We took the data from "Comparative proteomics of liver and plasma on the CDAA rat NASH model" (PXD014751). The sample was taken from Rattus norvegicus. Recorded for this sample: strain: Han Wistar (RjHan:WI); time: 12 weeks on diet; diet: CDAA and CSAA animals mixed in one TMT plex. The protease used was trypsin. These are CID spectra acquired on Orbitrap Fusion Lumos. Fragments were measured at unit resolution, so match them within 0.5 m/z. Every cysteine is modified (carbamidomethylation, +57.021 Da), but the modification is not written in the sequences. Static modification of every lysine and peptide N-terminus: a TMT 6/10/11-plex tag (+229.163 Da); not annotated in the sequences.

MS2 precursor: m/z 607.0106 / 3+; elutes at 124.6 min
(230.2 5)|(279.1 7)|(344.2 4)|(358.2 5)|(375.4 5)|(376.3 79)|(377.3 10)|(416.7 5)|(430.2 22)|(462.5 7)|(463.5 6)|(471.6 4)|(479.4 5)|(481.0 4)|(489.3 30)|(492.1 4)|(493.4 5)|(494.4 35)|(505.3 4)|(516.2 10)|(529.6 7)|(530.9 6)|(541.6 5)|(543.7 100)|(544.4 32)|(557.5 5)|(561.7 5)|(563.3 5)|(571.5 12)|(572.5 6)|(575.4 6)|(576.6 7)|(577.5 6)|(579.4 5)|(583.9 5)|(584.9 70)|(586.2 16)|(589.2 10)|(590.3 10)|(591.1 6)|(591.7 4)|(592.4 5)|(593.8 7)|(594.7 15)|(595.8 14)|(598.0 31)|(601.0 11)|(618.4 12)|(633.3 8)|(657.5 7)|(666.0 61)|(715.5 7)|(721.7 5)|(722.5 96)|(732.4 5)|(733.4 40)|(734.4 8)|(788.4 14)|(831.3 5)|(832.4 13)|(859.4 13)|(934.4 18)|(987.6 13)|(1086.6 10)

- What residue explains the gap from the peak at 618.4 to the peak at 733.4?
  The spacing of 115.0 matches aspartate (D), whose residue mass is 115.0.

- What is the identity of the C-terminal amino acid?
  Lysine, K.

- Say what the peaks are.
  * 376.3 = y1 +K
* 489.3 = y2 +L
* 618.4 = y3 +E
* 733.4 = y4 +D
* 832.4 = y5 +V
* 416.7 = y5^2
* 481.0 = y6^2 +Q
* 516.2 = y7^2 +A
* 788.4 = b5
* 859.4 = b6 +A
* 987.6 = b7 +Q
* 494.4 = b7^2
* 1086.6 = b8 +V
* 543.7 = b8^2
* 666.0 = b10^2 +DE
* 722.5 = b11^2 +L
* 715.5 = y4-H2O
* 571.5 = y8-H2O^2
* 430.2 = b2 or b6^2
* 601.0 = precursor-H2O^3
* 377.3 = y1 13C
* 734.4 = y4 13C

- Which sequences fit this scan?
  VTETQAQVDELK
Posterior probability: 99%

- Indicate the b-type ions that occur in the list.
  b5, b6, b7, b8, b10 and b11.